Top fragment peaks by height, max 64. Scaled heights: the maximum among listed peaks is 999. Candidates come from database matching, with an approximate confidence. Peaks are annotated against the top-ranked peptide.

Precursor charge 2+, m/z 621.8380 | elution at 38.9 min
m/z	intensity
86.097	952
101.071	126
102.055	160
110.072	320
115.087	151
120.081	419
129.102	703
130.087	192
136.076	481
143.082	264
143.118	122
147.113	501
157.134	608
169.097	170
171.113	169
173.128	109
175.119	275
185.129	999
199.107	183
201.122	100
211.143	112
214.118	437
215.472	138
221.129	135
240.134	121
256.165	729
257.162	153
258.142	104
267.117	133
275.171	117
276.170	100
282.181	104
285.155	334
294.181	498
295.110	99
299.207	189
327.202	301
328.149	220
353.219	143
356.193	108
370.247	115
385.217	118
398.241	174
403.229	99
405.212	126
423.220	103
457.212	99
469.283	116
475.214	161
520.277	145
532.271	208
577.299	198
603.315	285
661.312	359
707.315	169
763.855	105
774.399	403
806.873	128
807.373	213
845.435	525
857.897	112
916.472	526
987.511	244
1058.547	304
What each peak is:
86.097: L/I immonium
101.071: Q immonium
102.055: E immonium
115.087: internal AA-CO
129.102: y1-H2O
130.087: y1-NH3
143.082: internal AA
147.113: y1
157.134: a2
185.129: b2
214.118: internal AAA
256.165: b3
257.162: y2-H2O
258.142: y2-NH3
275.171: y2
285.155: internal AAAA
299.207: a4
327.202: b4
370.247: a5
385.217: y3-H2O
398.241: b5
403.229: y3
423.220: y7++
532.271: y4
661.312: y5
774.399: y6
845.435: y7
916.472: y8
987.511: y9
1058.547: y10
Interpretation: LAAAAALEEQQK
Chance of being right: 99%
Modifications: none; Molecular formula: C53H91N15O19; Calculated mass: 1241.6616 Da; Precursor error: -0.1 ppm; Protein: EsV-1-7 (Esi_0144_0032, D7FKH1); Species: Ectocarpus siliculosus; Neutral mass: 1241.661 Da

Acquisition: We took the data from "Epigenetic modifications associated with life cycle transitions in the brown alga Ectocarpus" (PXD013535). The sample originates from Ectocarpus siliculosus. For digestion, trypsin was used. Measured on Q Exactive HF-X (HCD).